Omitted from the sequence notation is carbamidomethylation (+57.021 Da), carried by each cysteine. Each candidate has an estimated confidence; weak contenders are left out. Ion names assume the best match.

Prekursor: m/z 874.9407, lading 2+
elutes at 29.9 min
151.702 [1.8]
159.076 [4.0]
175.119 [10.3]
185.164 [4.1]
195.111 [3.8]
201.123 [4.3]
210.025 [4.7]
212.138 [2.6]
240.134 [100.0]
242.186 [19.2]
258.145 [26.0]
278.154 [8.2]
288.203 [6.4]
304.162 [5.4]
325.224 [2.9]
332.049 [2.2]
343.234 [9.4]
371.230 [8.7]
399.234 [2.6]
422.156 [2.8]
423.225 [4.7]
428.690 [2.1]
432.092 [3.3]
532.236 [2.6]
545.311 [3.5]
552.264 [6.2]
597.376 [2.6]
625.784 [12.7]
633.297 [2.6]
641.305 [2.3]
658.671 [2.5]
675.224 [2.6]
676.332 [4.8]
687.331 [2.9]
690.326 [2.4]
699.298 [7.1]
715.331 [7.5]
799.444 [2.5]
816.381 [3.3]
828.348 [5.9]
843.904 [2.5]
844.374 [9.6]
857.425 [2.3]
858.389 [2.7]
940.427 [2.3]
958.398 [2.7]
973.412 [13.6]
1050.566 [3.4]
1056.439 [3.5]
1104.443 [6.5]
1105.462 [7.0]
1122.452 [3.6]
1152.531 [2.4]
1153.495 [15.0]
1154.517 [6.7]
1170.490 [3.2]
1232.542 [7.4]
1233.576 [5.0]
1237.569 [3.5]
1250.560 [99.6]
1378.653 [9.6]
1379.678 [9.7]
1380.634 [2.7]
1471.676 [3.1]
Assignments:
240.134: b3-H2O
1250.560: y10
258.145: b3
242.186: internal IK
1153.495: y9
625.784: y10^2
1378.653: y11
343.234: a4
371.230: b4
278.154: y2
715.331: internal PPVEEY
1232.542: y10-H2O
699.298: y5
552.264: internal PPVEE
828.348: y6
423.225: internal PPVE
201.123: internal TV
159.076: b2
195.111: internal PP
1056.439: y8
422.156: internal EEY
Sequences that fit:
1. GTVIKPPVEEYEEMK: 99%
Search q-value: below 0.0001
Source protein: Ankycorbin (RAI14, Q9P0K7)
Precursor neutral mass: 1747.867 Da
Residues whose order the peaks leave open: G1-T2, V8-E9, Y11-E13, M14-K15

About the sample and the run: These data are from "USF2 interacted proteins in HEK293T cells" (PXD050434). The specimen is from Homo sapiens. Sample conditions: strain: HEK293T; material: cells; genotype: overexpression of GFP-USF2; treatment: GFP-Trap pull-down (bait GFP-USF2); extract: GFP-Trap eluate. The proteins were cleaved with trypsin. Instrument used: Orbitrap Exploris 240. Fragmentation used: HCD.